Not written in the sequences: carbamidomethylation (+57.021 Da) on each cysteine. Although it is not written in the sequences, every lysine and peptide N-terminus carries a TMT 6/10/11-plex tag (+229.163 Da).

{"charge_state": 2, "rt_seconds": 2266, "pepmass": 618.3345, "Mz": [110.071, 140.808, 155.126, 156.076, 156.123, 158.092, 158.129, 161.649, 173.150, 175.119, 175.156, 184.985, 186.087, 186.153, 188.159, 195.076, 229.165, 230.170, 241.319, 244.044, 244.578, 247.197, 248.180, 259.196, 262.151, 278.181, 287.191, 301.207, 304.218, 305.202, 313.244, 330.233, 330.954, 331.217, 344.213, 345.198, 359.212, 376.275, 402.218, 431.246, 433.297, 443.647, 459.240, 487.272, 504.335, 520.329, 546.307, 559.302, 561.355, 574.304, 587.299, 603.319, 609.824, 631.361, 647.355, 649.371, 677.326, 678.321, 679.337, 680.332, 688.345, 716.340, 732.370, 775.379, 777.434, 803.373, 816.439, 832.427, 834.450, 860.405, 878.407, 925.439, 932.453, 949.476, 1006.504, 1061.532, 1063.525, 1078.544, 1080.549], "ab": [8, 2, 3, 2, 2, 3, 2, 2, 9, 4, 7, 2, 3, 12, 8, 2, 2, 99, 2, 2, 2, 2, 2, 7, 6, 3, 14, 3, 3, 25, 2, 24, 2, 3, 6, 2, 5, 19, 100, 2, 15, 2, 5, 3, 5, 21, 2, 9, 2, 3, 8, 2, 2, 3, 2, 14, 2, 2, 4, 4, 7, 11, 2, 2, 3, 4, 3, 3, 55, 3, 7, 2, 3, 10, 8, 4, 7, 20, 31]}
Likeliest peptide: GN(deam)GQESGK, near certain, 99%
Elemental formula: C45[13C]8H88N12[15N]2O19 | Calculated mass: 1234.6559 Da | Mass error: -1.2 ppm | Share of listed intensity explained: 60% | Bond coverage: 7 of 7 | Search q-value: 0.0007 | Source protein: Rab3 GTPase-activating protein catalytic subunit (RAB3GAP1, Q15042) | Protein's organism: Homo sapiens
Peaks accounted for: {"internal GQ-CO": 158.092, "internal GQ": 186.087, "tag ion": 230.170, "a(1)": 259.196, "b(1)": 287.191, "y(1)": 376.275, "b(2)": 402.218, "a(3)": 431.246, "y(2)": 433.297, "b(3)": 459.240, "y(3)": 520.329, "a(4)": 559.302, "b(4)": 587.299, "prec-NH3^2+": 609.824, "y(4)-H2O": 631.361, "y(4)": 649.371, "a(5)": 688.345, "b(5)": 716.340, "a(6)": 775.379, "y(5)": 777.434, "b(6)": 803.373, "y(6)-H2O": 816.439, "y(6)": 834.450, "y(7)-NH3": 932.453, "y(7)": 949.476}

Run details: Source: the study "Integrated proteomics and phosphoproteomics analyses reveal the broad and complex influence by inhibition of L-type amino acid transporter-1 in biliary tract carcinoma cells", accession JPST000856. The sample comes from Homo sapiens. Conditions of this sample: strain: KKU-055; material: biliary tract cancer cells; extract: whole proteome. The sample was digested using trypsin. Measured on Q Exactive.